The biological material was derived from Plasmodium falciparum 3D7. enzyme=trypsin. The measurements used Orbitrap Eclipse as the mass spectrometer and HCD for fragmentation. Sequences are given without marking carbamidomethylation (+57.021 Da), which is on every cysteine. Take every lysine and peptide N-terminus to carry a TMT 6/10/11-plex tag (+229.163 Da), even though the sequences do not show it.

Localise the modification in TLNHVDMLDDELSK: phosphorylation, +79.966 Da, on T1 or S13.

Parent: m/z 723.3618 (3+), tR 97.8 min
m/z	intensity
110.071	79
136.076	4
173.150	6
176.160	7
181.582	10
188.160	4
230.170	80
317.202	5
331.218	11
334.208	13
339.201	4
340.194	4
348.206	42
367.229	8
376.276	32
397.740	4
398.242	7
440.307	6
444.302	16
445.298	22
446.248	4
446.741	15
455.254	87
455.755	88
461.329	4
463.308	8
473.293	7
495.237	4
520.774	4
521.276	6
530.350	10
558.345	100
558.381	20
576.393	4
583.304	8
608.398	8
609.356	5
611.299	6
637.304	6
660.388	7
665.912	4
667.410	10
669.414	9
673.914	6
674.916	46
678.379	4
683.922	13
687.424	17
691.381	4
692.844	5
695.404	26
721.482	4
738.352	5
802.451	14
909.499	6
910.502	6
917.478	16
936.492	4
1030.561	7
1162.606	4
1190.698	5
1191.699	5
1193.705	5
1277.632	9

A modification at S13 accounts for b4^2 at 348.206, b6^2 at 455.254 and b3 at 558.345, whereas one at T1 does not. The peptide is TLNHVDMLDDELS[+79.9663]K, with the modification on S13.

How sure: near certain, 99%
Peak labels:
m/z 110.071: imm H
m/z 230.170: intact tag
m/z 331.218: b1
m/z 339.201: b4-18^2
m/z 348.206: b4^2
m/z 376.276: y1
m/z 397.740: b5^2
m/z 444.302: b2
m/z 445.298: y2-98
m/z 446.248: b6-18^2
m/z 446.741: b6-17^2
m/z 455.254: b6^2
m/z 455.755: b6^2 M+1
m/z 520.774: b7^2
m/z 530.350: a3
m/z 558.345: b3
m/z 558.381: y3-98
m/z 667.410: a4
m/z 678.379: b4-17
m/z 687.424: y4-98
m/z 695.404: b4
m/z 802.451: y5-98
m/z 909.499: b6
m/z 910.502: b6 M+1
m/z 917.478: y6-98
m/z 1030.561: y7-98